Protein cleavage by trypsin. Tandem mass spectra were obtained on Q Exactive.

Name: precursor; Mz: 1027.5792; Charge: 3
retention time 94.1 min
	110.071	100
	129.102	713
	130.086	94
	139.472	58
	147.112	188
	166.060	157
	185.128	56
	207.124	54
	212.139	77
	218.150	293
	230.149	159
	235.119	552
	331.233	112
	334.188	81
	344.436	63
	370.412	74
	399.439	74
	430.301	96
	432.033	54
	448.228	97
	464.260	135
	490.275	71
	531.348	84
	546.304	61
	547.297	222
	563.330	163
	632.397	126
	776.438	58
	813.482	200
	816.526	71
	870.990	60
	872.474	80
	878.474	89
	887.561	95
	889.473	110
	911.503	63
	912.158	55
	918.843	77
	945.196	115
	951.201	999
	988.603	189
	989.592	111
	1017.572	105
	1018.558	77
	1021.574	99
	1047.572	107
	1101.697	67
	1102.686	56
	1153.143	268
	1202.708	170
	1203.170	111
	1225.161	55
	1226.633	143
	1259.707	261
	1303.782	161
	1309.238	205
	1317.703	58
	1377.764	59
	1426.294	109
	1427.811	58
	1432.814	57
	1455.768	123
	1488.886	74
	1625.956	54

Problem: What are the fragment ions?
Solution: imm(H) = 110.071, y1-18 = 129.102, y1-17 = 130.086, y1 = 147.112, internal AI = 185.128, internal PH-28 = 207.124, b2-18 = 212.139, y2 = 218.150, b2 = 230.149, internal PH = 235.119, y3 = 331.233, internal PHV = 334.188, y4 = 430.301, internal PHVN = 448.228, b4 = 464.260, y5 = 531.348, b5-17 = 546.304, internal PHVNV = 547.297, b5 = 563.330, y6 = 632.397, b7 = 776.438, y16^2+ = 813.482, y8 = 816.526, y17^2+ = 870.990, y9 = 887.561, b17^2+ = 889.473, y27^3+ = 918.843, y28^3+ = 951.201, y10 = 988.603, y20^2+ = 1017.572, precursor-18^3+ = 1021.574, y11 = 1101.697, y23^2+ = 1153.143, b24^2+ = 1225.161, y25^2+ = 1259.707, y13 = 1303.782, y26^2+ = 1309.238, b26-17^2+ = 1317.703, y27^2+ = 1377.764, y28^2+ = 1426.294, b14 = 1455.768, y15 = 1488.886, y16 = 1625.956

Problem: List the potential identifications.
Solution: TKPHVNVGTIGHVDHGKTTLTAAITTVLAK
Posterior probability: 99%